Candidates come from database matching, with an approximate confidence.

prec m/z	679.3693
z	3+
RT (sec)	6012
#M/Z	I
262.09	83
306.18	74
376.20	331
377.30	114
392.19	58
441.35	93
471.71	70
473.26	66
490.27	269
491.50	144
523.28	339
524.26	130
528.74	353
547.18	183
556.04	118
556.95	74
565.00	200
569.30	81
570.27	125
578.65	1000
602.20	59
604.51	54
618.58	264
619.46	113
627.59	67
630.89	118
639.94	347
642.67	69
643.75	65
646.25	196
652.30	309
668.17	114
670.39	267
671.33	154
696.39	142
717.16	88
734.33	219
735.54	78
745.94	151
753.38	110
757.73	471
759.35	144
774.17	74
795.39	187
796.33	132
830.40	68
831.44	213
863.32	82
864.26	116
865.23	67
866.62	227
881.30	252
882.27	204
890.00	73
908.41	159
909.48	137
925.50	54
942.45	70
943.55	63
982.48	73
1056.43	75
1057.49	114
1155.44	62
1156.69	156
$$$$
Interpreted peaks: 376.20 = y1, 377.30 = y1 isotope, 441.35 = y5(2+), 471.71 = b6(2+), 473.26 = y2-NH3, 490.27 = y2, 528.74 = b7(2+), 569.30 = b8-H2O(2+), 578.65 = b8(2+), 602.20 = y3-NH3, 652.30 = b9(2+), 696.39 = b4, 734.33 = y4, 795.39 = b5, 830.40 = y12(2+), 881.30 = y5, 942.45 = b6, 1056.43 = b7, 1155.44 = b8
Putative IDs:
  (+229.16)-FATFVFNVFDENK(+229.16) (secure)
PTMs: a TMT 6/10/11-plex tag on the N-terminus and a TMT 6/10/11-plex tag on K13
Explained intensity: 38%
Organism: Homo sapiens

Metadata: The origin of the sample is Homo sapiens. Experimental condition: material: cells (streptavidin-enriched proximity-labeled proteins); genotype: doxycycline-inducible AT1R-APEX overexpression; extract: biotin-streptavidin enrichment; method: TMT multiplexed labeling, Orbitrap. Digestion: trypsin. For these spectra the fragmentation method was CID. MS2 resolution: low (0.5 m/z tolerance).